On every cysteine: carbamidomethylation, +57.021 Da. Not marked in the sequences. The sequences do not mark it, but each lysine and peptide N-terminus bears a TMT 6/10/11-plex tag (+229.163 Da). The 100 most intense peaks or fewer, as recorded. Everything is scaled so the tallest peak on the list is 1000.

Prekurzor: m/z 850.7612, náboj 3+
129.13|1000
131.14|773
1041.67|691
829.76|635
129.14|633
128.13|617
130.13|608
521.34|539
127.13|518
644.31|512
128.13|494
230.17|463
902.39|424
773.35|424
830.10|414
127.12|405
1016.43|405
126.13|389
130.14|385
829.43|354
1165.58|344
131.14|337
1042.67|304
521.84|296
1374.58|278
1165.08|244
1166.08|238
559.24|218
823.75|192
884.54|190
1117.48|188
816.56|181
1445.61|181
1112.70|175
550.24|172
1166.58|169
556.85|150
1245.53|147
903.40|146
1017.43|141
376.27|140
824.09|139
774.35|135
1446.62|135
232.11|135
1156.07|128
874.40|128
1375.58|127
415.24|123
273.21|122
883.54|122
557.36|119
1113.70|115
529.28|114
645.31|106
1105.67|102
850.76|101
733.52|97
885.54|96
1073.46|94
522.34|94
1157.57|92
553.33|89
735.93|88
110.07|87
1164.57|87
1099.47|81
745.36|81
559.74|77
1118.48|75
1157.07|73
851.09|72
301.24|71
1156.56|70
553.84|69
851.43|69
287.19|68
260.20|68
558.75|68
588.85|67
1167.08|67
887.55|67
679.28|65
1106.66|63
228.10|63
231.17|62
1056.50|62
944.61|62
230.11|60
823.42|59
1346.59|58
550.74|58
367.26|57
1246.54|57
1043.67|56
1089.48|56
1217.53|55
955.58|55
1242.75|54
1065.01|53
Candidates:
#1 GQNDEENTQEAPQM(ox)KK (firm, 99%)
Modified residues: oxidation on M14
Chemical formula: C97[13C]12H179N26[15N]3O38S
Theoretical neutral mass: 2549.3000 Da
Explained intensity: 80%
Cleavages seen: 13 of 15
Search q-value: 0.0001
Taxon: Mus musculus
Residues whose order the peaks leave open: P12-M14
Peak labels: 376.27: y1+; 733.52: y2+; 367.26: y2++; 1105.67: y5+; 553.33: y5++; 588.85: y6++; 287.19: b1+; 415.24: b2+; 529.28: b3+; 644.31: b4+; 773.35: b5+; 902.39: b6+; 1016.43: b7+; 1117.48: b8+; 1245.53: b9+; 1374.58: b10+; 1445.61: b11+; 816.56: y3-CH4SO+; 944.61: y4-CH4SO+; 1041.67: y5-CH4SO+; 521.34: y5-CH4SO++; 1112.70: y6-CH4SO+; 556.85: y6-CH4SO++; 1099.47: b8-H2O+; 745.36: a5+; 874.40: a6+; 1089.48: a8+; 1346.59: a10+; 829.43: precursor-CH4SO+++; 850.76: precursor+++; 230.17: whole tag; 126.13: reporter; 127.12: reporter; 127.13: reporter; 128.13: reporter; 128.13: reporter; 129.13: reporter; 129.14: reporter; 130.13: reporter; 130.14: reporter; 131.14: reporter; 131.14: reporter; 231.17: whole tag 13C; 521.84: y5-CH4SO++ 13C; 522.34: y5-CH4SO++ 13C2; 553.84: y5++ 13C; 557.36: y6-CH4SO++ 13C; 645.31: b4+ 13C; 774.35: b5+ 13C; 829.76: precursor-CH4SO+++ 13C; 830.10: precursor-CH4SO+++ 13C2; 851.09: precursor+++ 13C; 851.43: precursor+++ 13C2; 903.40: b6+ 13C; 1017.43: b7+ 13C; 1042.67: y5-CH4SO+ 13C; 1043.67: y5-CH4SO+ 13C2; 1106.66: y5+ 13C; 1113.70: y6-CH4SO+ 13C; 1118.48: b8+ 13C; 1246.54: b9+ 13C; 1375.58: b10+ 13C; 1446.62: b11+ 13C

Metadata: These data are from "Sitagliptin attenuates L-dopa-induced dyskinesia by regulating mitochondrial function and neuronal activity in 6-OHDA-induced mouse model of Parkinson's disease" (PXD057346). Sample source (organism): Mus musculus. The study tests whether sitagliptin, an antidiabetic drug, reduces L-dopa-induced dyskinesia in a mouse model of Parkinson's disease made by unilateral 6-OHDA lesion. Lesioned mice received L-dopa with vehicle or with sitagliptin for 11 days, and striatal proteomes were compared by TMT 11-plex labelling with high-pH fractionation. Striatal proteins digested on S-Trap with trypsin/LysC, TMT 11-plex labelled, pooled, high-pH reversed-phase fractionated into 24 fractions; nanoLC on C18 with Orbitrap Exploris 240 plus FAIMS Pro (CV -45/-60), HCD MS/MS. Sample details: run type: fraction series; material: striatum; mixed conditions: vehicle + L-dopa and sitagliptin + L-dopa; fraction: fraction 01. Proteolysis was carried out with trypsin. Acquired on Orbitrap Exploris 240 with HCD.